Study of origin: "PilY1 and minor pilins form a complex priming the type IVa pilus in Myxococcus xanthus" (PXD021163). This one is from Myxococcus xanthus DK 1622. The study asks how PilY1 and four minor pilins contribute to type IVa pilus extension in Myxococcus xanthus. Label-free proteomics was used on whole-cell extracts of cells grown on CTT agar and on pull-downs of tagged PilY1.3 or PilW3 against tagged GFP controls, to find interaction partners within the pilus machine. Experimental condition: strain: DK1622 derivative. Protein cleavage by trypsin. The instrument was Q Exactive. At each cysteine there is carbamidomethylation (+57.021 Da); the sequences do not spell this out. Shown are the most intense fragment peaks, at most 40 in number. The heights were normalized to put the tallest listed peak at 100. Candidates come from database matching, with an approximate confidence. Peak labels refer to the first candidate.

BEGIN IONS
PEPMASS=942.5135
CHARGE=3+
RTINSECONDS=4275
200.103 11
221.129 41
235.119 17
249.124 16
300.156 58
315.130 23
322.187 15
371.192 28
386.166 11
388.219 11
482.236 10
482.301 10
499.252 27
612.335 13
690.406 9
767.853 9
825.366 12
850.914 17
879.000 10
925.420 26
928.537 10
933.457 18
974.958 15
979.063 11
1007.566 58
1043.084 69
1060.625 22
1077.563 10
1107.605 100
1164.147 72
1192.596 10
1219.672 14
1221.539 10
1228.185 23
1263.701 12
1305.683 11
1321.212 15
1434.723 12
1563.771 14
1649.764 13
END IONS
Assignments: y6 (690.406) | y10 (1060.625) | y16++ (879.000) | y17++ (928.537) | y18++ (979.063) | y19++ (1007.566) | y20++ (1043.084) | y21++ (1107.605) | y22++ (1164.147) | y23++ (1228.185) | y24++ (1263.701) | y25++ (1321.212) | b3 (300.156) | b4 (371.192) | b5 (499.252) | b6 (612.335) | y23-NH3++ (1219.672) | int(AQ) (200.103) | int(DAQ) (315.130) | int(ALH) (322.187)
Top candidate: ALDAQLEAGTVQSRPLDVSALHAPLPR
Confidence: 0.99
Not ruled out: nothing close
Modifications: none
Calculated monoisotopic mass: 2824.5195 Da
Error: -0.3 ppm
Cleavages seen: 12 of 26
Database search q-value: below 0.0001
Source protein: Fumarylacetoacetate hydrolase (MXAN_6349, Q1CYQ0)
Observed mass: 2824.519 Da
Stretches of unproven order: A1-L2, Q12-D17, V18-L21, H22-R27